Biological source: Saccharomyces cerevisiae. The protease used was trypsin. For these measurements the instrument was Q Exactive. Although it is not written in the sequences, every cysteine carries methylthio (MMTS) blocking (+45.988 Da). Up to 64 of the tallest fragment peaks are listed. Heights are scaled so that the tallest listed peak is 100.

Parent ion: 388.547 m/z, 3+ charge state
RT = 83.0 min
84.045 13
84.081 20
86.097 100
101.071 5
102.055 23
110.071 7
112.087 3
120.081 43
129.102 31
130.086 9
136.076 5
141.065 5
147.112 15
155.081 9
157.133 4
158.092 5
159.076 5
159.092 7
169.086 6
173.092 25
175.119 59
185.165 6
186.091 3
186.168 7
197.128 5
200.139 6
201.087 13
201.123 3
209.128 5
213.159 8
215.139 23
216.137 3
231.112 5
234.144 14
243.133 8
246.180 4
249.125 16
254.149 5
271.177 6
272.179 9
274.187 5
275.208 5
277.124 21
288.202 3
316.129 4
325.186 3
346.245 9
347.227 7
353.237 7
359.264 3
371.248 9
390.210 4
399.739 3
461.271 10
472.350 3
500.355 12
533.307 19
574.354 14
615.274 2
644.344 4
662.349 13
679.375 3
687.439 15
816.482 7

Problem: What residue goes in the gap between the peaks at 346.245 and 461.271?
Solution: The difference is 115.026, which corresponds to aspartate (D), residue mass 115.027.

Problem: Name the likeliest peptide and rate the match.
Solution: AEFEILDAKK, probability 99%

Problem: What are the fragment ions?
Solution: {"84.045": "Imm-E-H2O", "84.081": "Imm-K-NH3", "86.097": "Imm-L/I", "102.055": "Imm-E", "120.081": "Imm-F", "129.102": "y1-H2O", "130.086": "y1-NH3", "147.112": "y1", "173.092": "a2", "201.087": "b2", "275.208": "y2", "346.245": "y3", "399.739": "y7-H2O++", "461.271": "y4", "574.354": "y5", "687.439": "y6", "816.482": "y7"}